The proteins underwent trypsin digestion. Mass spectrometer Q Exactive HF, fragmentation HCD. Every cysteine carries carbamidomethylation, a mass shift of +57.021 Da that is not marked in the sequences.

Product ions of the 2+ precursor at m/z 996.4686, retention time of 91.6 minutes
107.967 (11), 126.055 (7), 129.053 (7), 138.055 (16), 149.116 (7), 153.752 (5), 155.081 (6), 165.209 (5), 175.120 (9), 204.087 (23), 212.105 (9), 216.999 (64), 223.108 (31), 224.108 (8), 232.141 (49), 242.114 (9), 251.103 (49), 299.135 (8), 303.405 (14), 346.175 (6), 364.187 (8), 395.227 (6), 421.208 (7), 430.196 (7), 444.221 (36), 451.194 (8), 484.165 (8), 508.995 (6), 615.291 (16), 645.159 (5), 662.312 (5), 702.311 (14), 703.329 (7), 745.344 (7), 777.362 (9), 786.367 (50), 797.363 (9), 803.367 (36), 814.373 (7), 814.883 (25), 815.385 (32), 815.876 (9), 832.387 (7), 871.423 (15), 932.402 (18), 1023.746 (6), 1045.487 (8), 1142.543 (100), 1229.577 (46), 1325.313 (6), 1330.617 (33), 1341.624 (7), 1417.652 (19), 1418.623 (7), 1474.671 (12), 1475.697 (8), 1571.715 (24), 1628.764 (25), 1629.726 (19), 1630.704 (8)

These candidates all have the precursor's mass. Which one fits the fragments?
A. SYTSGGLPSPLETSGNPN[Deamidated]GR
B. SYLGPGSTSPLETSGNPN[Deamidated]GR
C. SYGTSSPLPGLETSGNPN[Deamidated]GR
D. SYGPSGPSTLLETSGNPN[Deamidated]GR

Candidate B. Series b and y, matched ions: 12 for A, 22 for B, 10 for C and 10 for D.

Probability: 0.99
Annotation: 175.120 = y1 +R, 232.141 = y2 +G, 444.221 = y4 +PN[Deamidated], 615.291 = y6 +GN, 702.311 = y7 +S, 803.367 = y8 +T, 932.402 = y9 +E, 1045.487 = y10 +L, 1142.543 = y11 +P, 1229.577 = y12 +S, 1330.617 = y13 +T, 1417.652 = y14 +S, 1474.671 = y15 +G, 1571.715 = y16 +P, 786.367 = y16++, 1628.764 = y17 +G, 814.883 = y17++, 871.423 = y18++ +L, 251.103 = b2 +SY, 364.187 = b3 +L, 421.208 = b4 +G, 662.312 = b7 +PGS, 777.362 = y16-H2O++, 346.175 = b3-H2O, 745.344 = b8-H2O, 832.387 = b9-H2O, 223.108 = a2, 155.081 = int(GP), 212.105 = int(NP), 242.114 = int(PGS), 299.135 = int(GPGS), 430.196 = int(PGSTS), 224.108 = a2 isotope, 815.385 = y17++ isotope